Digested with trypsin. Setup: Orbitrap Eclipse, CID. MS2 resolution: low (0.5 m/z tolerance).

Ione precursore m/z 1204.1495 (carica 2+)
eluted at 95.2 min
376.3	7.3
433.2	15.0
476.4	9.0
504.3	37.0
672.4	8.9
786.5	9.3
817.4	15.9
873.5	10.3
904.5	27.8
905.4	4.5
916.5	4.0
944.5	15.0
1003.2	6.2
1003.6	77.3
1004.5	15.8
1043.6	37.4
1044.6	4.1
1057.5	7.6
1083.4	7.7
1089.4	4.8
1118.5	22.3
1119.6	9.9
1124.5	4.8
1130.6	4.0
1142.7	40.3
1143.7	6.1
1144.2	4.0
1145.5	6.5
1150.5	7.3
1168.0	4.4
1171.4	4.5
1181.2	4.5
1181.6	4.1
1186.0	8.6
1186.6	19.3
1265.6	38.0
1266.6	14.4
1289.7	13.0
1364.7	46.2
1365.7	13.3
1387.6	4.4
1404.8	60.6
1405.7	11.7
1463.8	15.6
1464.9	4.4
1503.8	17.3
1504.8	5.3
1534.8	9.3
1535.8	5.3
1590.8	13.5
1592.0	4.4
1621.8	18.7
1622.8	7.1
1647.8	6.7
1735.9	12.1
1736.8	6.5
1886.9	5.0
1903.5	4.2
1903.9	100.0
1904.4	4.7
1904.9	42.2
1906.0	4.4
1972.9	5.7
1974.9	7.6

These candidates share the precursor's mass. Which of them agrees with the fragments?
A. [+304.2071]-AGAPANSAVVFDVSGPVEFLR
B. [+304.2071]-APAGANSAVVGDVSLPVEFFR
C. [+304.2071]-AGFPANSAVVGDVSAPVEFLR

Answer: A

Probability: 0.99
Fragment ions:
b1: 376.3
b2: 433.2
a3: 476.4
b3: 504.3
b5: 672.4
b6: 786.5
y7: 817.4
b7: 873.5
y8: 904.5
y8 isotope: 905.4
a8: 916.5
b8: 944.5
y9: 1003.6
y9 isotope: 1004.5
b9: 1043.6
b9 isotope: 1044.6
y10: 1118.5
y10 isotope: 1119.6
b10-H2O: 1124.5
b10: 1142.7
b10 isotope: 1143.7
y11: 1265.6
y11 isotope: 1266.6
b11: 1289.7
y12: 1364.7
y12 isotope: 1365.7
b12-NH3: 1387.6
b12: 1404.8
b12 isotope: 1405.7
y13: 1463.8
y13 isotope: 1464.9
b13: 1503.8
b13 isotope: 1504.8
y14: 1534.8
y14 isotope: 1535.8
b14: 1590.8
b14 isotope: 1592.0
y15: 1621.8
y15 isotope: 1622.8
b15: 1647.8
y16: 1735.9
y16 isotope: 1736.8
y18-NH3: 1886.9
y18: 1903.9
b18: 1972.9
y19: 1974.9